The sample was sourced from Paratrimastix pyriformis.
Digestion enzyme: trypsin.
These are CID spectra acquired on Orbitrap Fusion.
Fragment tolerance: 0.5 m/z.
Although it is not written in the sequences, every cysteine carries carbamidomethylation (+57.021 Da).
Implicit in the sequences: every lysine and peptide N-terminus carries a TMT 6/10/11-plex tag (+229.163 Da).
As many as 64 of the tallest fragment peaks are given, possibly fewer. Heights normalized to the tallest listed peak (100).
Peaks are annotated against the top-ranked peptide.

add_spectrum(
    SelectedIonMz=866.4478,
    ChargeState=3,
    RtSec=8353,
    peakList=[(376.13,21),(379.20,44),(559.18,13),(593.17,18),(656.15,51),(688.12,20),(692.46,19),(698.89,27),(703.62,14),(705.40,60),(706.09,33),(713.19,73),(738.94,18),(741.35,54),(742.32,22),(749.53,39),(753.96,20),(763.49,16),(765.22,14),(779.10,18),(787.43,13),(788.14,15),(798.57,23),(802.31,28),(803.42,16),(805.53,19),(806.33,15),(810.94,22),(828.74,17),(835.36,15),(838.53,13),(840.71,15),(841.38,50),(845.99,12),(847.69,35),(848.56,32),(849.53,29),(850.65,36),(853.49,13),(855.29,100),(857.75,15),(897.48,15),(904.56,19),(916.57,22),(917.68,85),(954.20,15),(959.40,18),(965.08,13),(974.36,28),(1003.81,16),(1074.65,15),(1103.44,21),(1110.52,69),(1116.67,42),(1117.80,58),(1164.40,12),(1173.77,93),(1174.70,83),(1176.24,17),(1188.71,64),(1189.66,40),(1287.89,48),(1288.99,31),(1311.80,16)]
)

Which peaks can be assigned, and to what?
y3 (379.20), y6 (692.46), y7 (805.53), y8 (904.56), y10 (1116.67), y11 (1173.77), y12^2 (656.15), y13^2 (705.40), y16^2 (841.38), b6 (917.68), b9 (1188.71), b10 (1287.89), b11^2 (713.19), b12^2 (741.35), b14^2 (847.69), b19^2 (1110.52), b14-H2O^2 (838.53), y10^2 or b3 (559.18), y11+i (1174.70), b9+i (1189.66), b10+i (1288.99)

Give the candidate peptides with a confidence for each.
- DITGWDGVDVHGPDVIVVDGFR: 0.99

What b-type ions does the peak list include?
b6, b9, b10, b11, b12, b14 and b19.

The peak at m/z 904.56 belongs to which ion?
m/z: 904.56 | Ion: y8 | Description: the last 8 residues (VIVVDGFR), charge 1+

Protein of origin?
Uncharacterized protein (PAPYR_6396, A0ABQ8UIH3), residues 270 to 291.